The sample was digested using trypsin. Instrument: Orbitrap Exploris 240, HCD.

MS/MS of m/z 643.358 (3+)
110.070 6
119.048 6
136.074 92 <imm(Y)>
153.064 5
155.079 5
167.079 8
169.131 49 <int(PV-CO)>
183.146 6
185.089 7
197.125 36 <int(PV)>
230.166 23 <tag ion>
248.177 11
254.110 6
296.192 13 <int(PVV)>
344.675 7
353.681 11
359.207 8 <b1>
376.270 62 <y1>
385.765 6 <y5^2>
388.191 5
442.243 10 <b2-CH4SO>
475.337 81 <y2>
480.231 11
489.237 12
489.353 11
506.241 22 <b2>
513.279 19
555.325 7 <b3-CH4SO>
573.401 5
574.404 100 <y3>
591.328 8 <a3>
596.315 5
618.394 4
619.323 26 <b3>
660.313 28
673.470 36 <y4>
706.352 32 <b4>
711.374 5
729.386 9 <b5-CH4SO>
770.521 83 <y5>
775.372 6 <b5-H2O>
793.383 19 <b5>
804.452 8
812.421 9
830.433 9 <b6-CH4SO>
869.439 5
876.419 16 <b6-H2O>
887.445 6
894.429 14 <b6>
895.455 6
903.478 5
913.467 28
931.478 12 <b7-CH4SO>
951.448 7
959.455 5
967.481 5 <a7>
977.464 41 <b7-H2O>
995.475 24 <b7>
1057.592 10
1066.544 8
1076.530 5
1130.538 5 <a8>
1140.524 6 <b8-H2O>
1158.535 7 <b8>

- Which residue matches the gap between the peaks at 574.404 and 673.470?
  The residue mass of valine (V) is 99.068, which matches the gap of 99.066.

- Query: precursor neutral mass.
  M = (m/z − 1.00728) × 3 = 1927.052 Da.

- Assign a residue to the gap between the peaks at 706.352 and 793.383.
  A residue mass of 87.032, that of serine (S), matches the observed gap of 87.031.

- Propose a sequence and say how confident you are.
  (tmt)-EM(ox)LSSTTYPVVVK(tmt)
Confidence in the match: 99%

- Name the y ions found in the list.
  y1, y2, y3, y4 and y5.

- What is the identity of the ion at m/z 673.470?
  m/z 673.470 is y4: the last 4 residues (VVVK), charge 1+.

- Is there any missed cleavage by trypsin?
  Count: 0.